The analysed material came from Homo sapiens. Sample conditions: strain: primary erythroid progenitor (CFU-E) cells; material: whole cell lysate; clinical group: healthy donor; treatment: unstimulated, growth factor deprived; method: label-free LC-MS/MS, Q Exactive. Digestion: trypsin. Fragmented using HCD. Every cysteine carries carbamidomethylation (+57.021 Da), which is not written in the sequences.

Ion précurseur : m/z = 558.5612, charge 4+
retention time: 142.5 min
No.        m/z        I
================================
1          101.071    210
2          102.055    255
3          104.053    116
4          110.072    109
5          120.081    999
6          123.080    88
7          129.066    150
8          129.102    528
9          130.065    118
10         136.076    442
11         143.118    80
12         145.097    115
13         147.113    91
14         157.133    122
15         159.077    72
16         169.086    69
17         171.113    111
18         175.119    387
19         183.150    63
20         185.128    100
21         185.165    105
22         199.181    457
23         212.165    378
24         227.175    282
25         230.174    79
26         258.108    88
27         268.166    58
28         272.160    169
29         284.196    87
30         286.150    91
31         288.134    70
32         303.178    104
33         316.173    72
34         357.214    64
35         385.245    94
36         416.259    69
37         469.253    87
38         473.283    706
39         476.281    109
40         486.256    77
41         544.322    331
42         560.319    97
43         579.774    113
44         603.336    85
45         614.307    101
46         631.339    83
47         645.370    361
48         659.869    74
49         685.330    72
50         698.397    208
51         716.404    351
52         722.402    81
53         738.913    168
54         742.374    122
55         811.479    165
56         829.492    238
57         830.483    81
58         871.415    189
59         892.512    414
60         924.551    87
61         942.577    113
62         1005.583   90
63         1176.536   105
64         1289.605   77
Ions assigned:
175.119,y(1)
303.178,y(2)
416.259,y(3)
473.283,y(4)
544.322,y(5)
645.370,y(6)
716.404,y(7)
829.492,y(8)
942.577,y(9)
357.214,b(3)
486.256,b(4)
614.307,b(5)
742.374,b(6)
871.415,b(7)
1176.536,b(10)
286.150,y(2)-NH3
698.397,y(7)-H2O
811.479,y(8)-H2O
924.551,y(9)-H2O
579.774,b(10)-H2O++
129.066,int(AG)
143.118,int(GL-CO)
157.133,int(AI-CO)
159.077,int(SA)
171.113,int(GL)
185.128,int(AI)
199.181,int(II-CO)
227.175,int(II)
258.108,int(EQ)
272.160,int(SAI)
385.245,int(SAII)
101.071,imm. Q
102.055,imm. E
120.081,imm. F
Sequence: KLDEQQEFSAIILATAGLQR
Estimated probability: 0.90
Could also be: n/a
Calculated monoisotopic mass: 2230.1957 Da | Matched intensity: 64% | Bond coverage: 15 of 19 | Protein match: Porphobilinogen deaminase (HMBS, P08397) | Species: Homo sapiens | Measured neutral mass: 2230.216 Da